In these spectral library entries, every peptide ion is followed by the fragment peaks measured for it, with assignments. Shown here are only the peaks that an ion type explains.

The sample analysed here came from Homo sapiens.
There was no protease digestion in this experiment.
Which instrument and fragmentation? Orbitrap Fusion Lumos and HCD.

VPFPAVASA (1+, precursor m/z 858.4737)
1. m/z 120.0810 (22) <immonium F>
2. m/z 169.1334 (27) <a2>
3. m/z 197.1283 (42) <b2>
4. m/z 268.1654 (99) <int(PAV)>
5. m/z 316.1658 (22) <int(FPA)>
6. m/z 339.2024 (70) <int(PAVA)>
7. m/z 344.1967 (23) <b3>
8. m/z 413.2181 (42) <int(PFPA)>
9. m/z 426.2335 (24) <int(PAVAS)>
10. m/z 441.2499 (19) <b4>
11. m/z 484.2919 (31) <a5>
12. m/z 512.2870 (75) <b5>
13. m/z 515.2827 (100) <y6>
14. m/z 583.3645 (15) <a6>
15. m/z 611.3556 (34) <b6>
16. m/z 759.4036 (15) <y8>
Certainty: confident, 99%

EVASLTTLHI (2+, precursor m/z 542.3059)
1. m/z 132.1020 (32) <y1>
2. m/z 201.1235 (100) <a2>
3. m/z 211.1075 (13) <b2-18>
4. m/z 215.1387 (19) <int(LT)>
5. m/z 229.1180 (37) <b2>
6. m/z 269.1610 (36) <y2>
7. m/z 282.1448 (13) <b3-18>
8. m/z 369.1753 (12) <b4-18>
9. m/z 382.2452 (12) <y3>
10. m/z 483.2931 (12) <y4>
11. m/z 566.3319 (11) <y5-18>
12. m/z 584.3403 (52) <y5>
13. m/z 697.4252 (22) <y6>
14. m/z 784.4595 (24) <y7>
15. m/z 855.4973 (47) <y8>
Certainty: confident, 99%